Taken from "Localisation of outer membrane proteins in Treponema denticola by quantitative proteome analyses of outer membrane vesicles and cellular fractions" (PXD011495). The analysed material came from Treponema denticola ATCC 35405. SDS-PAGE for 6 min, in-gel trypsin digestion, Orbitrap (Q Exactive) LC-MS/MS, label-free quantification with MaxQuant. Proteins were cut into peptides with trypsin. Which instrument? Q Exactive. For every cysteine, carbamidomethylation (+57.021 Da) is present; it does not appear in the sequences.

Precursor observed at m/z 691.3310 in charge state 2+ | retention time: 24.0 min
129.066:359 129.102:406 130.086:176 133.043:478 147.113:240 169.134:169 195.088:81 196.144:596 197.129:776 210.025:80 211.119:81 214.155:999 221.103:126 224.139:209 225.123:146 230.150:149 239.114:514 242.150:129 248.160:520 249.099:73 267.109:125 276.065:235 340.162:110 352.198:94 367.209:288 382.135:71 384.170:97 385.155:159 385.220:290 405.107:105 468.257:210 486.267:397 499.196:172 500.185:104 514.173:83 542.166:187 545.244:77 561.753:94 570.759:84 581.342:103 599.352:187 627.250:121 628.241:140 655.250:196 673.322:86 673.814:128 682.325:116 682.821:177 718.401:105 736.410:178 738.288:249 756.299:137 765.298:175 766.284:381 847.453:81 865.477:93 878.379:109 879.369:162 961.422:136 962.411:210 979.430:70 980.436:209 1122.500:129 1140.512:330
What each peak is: y1-H2O = 129.102 | y1-NH3 = 130.086 | immonium C(cam) = 133.043 | y1 = 147.113 | TH-CO internal = 211.119 | a2 = 214.155 | TH-H2O internal = 221.103 | b2-H2O = 224.139 | b2-NH3 = 225.123 | y2-H2O = 230.150 | TH internal = 239.114 | b2 = 242.150 | y2 = 248.160 | EH-H2O internal = 249.099 | EH internal = 267.109 | CD internal = 276.065 | THT internal = 340.162 | HLT internal = 352.198 | y3-H2O = 367.209 | DEH internal = 382.135 | b3-H2O = 384.170 | b3-NH3 = 385.155 | y3 = 385.220 | CDE internal = 405.107 | y4-H2O = 468.257 | y4 = 486.267 | b4-H2O = 499.196 | b4-NH3 = 500.185 | CDEH internal = 542.166 | y9-H2O++ = 561.753 | y9++ = 570.759 | y5-H2O = 581.342 | y5 = 599.352 | b5-H2O = 628.241 | p-H2O++ = 682.325 | p-NH3++ = 682.821 | y6-H2O = 718.401 | y6 = 736.410 | b6-H2O = 765.298 | b6-NH3 = 766.284 | b7-H2O = 878.379 | b7-NH3 = 879.369 | b8-H2O = 979.430 | y9-H2O = 1122.500 | y9 = 1140.512
Potential peptides:
1. QICDEHLTHTK, probability 0.99
Elemental formula: C57H92N18O20S; Calculated mass: 1380.6456 Da; Share of listed intensity explained: 71%; Bond coverage: 7 of 10; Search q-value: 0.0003; Protein's organism: Treponema denticola; Neutral mass: 1380.647 Da